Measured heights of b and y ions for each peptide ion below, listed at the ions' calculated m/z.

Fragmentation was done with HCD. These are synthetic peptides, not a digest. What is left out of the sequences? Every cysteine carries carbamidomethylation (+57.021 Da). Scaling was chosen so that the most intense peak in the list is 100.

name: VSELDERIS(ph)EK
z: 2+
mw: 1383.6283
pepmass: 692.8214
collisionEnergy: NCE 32
mz_values: [147.113,187.108,276.155,316.150,429.234,443.154,535.250,544.261,643.287,712.339,829.405,841.382,942.489,956.408,1069.493,1198.535,1285.567]
intensity_values: [67,100,17,70,16,14,7,35,24,18,60,36,33,39,32,17,21]
annotation: ["y1","b2","y2","b3","b4","y3","y8(2+)","b5","y10(2+)","y5","b7","y6","b8","y7","y8","y9","y10"]

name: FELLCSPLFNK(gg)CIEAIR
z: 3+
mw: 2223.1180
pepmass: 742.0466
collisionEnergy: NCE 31
mz_values: [175.119,277.118,288.203,359.240,390.202,488.283,502.271,503.286,559.293,601.367,632.827,663.317,689.369,737.895,761.397,781.411,861.427,917.969,960.486,974.511,1003.535,1117.578,1264.647,1377.731,1474.783,1561.816]
intensity_values: [18,100,5,12,41,20,5,6,8,12,10,2,6,78,33,40,39,26,2,20,14,23,15,4,14,4]
annotation: ["y1","b2","y2","y3","b3","y4","y7(2+)","b4","y8(2+)","y5","y9(2+)","b5","y10(2+)","y11(2+)","y6","y12(2+)","y13(2+)","y14(2+)","b8","y15(2+)","y7","y8","y9","y10","y11","y12"]

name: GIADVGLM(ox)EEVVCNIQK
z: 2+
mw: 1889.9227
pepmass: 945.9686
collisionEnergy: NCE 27
mz_values: [147.113,171.113,242.150,275.171,357.177,388.255,456.245,495.258,502.298,513.267,626.351,633.297,662.329,689.839,718.350,761.397,767.884,773.386,825.397,860.466,860.916,902.429,989.508,1031.471,1118.551,1130.540,1229.608,1265.586,1378.671,1435.692,1534.760,1616.766,1649.787,1720.824]
intensity_values: [14,38,20,30,55,12,45,7,25,20,16,7,77,5,5,59,23,9,12,29,11,7,29,7,48,11,7,55,18,100,11,7,5,5]
annotation: ["y1","b2","b3","y2","b4","y3","b5","y8(2+)","y4","b6","b7","y10(2+)","y5","y11(2+)","y12(2+)","y6","y13(2+)","b8","y14(2+)","y7","y15(2+)","b9","y8","b10","y9","b11","b12","y10","y11","y12","y13","b15","y14","y15"]

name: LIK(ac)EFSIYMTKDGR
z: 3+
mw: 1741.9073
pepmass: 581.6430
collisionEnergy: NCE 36
mz_values: [175.119,227.175,232.140,288.659,347.167,354.179,397.281,435.711,475.262,492.253,526.324,535.769,576.310,609.303,673.392,673.824,707.350,758.877,760.424,870.414,983.498,1070.530,1217.598,1346.641]
intensity_values: [8,10,77,7,19,7,11,12,19,6,1,9,53,14,2,9,65,12,3,100,28,43,42,18]
annotation: ["y1","b2","y2","y5(2+)","y3","y6(2+)","b3","y7(2+)","y4","y8(2+)","b4","y9(2+)","y5","y10(2+)","b5","y11(2+)","y6","y12(2+)","b6","y7","y8","y9","y10","y11"]

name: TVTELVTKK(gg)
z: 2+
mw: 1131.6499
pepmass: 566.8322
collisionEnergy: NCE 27
mz_values: [201.123,261.156,302.171,351.729,389.251,431.214,466.774,490.298,516.308,544.298,589.367,643.366,702.451,831.493,932.541]
intensity_values: [44,13,12,2,11,11,21,32,5,10,48,3,46,22,100]
annotation: ["b2","y1","b3","y5(2+)","y2","b4","y7(2+)","y3","y8(2+)","b5","y4","b6","y5","y6","y7"]

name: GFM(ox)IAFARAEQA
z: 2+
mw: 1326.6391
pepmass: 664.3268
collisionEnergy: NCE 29
mz_values: [205.097,218.114,347.156,352.133,465.217,536.254,562.282,574.294,619.803,645.331,683.322,792.400,863.437,910.460,976.521,981.497,1110.540,1123.556]
intensity_values: [13,11,2,74,12,13,7,16,1,31,4,73,100,6,55,4,16,5]
annotation: ["b2","y2","y3","b3","b4","b5","y10(2+)","y5","b11(2+)","y6","b6","y7","y8","b8","y9","b9","b10","y10"]

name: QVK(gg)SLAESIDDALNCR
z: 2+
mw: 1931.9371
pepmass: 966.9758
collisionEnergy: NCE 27
mz_values: [175.119,228.134,335.150,449.193,470.272,562.277,633.314,670.388,741.425,748.341,853.412,863.368,870.468,902.947,957.500,976.452,1063.484,1192.526,1263.563,1376.647,1463.679,1705.817]
intensity_values: [5,5,9,27,35,13,39,9,11,32,80,47,10,8,20,26,89,77,100,35,72,10]
annotation: ["y1","b2","y2","y3","b3","y4","y5","b5","b6","y6","y14(2+)","y7","b7","y15(2+)","b8","y8","y9","y10","y11","y12","y13","y14"]

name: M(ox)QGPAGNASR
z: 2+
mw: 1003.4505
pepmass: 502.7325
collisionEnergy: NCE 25
mz_values: [175.119,262.151,276.101,333.123,333.188,336.675,365.186,447.231,501.213,504.252,575.290,672.342,729.364,743.314,857.422]
intensity_values: [4,5,53,25,6,8,6,5,5,19,4,58,100,3,6]
annotation: ["y1","y2","b2","b3","y3","y7(2+)","y8(2+)","y4","b5","y5","y6","y7","y8","b8","y9"]

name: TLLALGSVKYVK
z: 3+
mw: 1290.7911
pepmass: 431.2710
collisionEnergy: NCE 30
mz_values: [147.113,215.139,246.181,328.223,362.224,390.734,409.245,447.276,482.795,537.340,539.337,595.879,636.408,723.440,780.461,893.545,964.583]
intensity_values: [24,61,6,4,7,28,16,77,58,15,45,3,10,15,100,53,24]
annotation: ["y1","b2","y2","b3","y6(2+)","y7(2+)","y3","y8(2+)","y9(2+)","y4","y10(2+)","y11(2+)","y5","y6","y7","y8","y9"]

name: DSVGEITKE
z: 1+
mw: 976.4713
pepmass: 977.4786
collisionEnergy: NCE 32
mz_values: [276.155,302.135,359.156,377.203,488.199,490.287,601.283,676.351,702.330,862.452]
intensity_values: [59,17,25,64,100,37,29,35,24,18]
annotation: ["y2","b3","b4","y3","b5","y4","b6","y6","b7","y8"]

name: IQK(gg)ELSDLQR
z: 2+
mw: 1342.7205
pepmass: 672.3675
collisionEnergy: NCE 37
mz_values: [175.119,242.150,303.178,416.262,484.288,521.282,531.289,551.796,613.330,615.826,618.321,726.414,731.405,860.447,928.473,1102.585,1230.644]
intensity_values: [30,20,12,67,17,1,22,6,6,1,71,2,83,100,2,91,6]
annotation: ["y1","b2","y2","y3","b3","b8(2+)","y4","y8(2+)","b4","y9(2+)","y5","b5","y6","y7","b7","y8","y9"]

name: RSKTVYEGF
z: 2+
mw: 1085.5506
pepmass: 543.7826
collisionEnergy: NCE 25
mz_values: [166.086,223.108,244.140,352.150,368.211,372.235,432.732,461.243,473.283,515.214,572.352,614.282,715.330,735.415,864.457,921.479,930.457]
intensity_values: [32,41,2,17,8,7,100,54,8,19,49,2,2,57,42,12,2]
annotation: ["y1","y2","b2","y3","b6(2+)","b3","b7(2+)","b8(2+)","b4","y4","b5","y5","y6","b6","b7","b8","y8"]